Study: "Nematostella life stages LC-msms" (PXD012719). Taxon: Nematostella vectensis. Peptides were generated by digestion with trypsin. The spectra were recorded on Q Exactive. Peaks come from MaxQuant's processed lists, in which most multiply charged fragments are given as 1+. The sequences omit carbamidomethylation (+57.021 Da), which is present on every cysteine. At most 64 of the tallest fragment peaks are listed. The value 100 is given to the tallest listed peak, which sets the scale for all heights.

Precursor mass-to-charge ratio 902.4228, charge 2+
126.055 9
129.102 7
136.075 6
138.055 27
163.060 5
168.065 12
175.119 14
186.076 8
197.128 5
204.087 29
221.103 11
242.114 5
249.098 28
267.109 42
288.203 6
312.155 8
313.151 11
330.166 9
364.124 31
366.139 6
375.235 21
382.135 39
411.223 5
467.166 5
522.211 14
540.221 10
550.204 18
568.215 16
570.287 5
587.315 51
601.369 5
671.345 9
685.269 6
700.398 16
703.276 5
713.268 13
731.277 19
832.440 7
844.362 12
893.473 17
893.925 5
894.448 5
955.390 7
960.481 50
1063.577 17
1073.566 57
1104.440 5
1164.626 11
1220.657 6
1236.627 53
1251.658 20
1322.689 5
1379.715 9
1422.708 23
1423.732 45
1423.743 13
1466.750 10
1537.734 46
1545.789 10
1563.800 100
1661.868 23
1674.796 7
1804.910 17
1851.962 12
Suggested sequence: EHDWYIEMIPDTVR
Match confidence: firm, 99%
Mods: none
Precursor error: +0.7 ppm
Explained intensity: 52%
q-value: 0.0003
Order not fixed by the main ion series: E7-M8, P10-D11, T12-V13
Peak labels:
| m/z | ion |
|---|---|
| 136.075 | Y immonium |
| 175.119 | y1 |
| 249.098 | b2-H2O |
| 267.109 | b2 |
| 364.124 | b3-H2O |
| 375.235 | y3 |
| 382.135 | b3 |
| 540.221 | a4 |
| 550.204 | b4-H2O |
| 568.215 | b4 |
| 570.287 | y5-NH3 |
| 587.315 | y5 |
| 700.398 | y6 |
| 713.268 | b5-H2O |
| 731.277 | b5 |
| 844.362 | b6 |
| 955.390 | b7-H2O |
| 960.481 | y8 |
| 1073.566 | y9 |
| 1104.440 | b8 |
| 1236.627 | y10 |
| 1422.708 | y11 |
| 1537.734 | y12 |
| 1674.796 | y13 |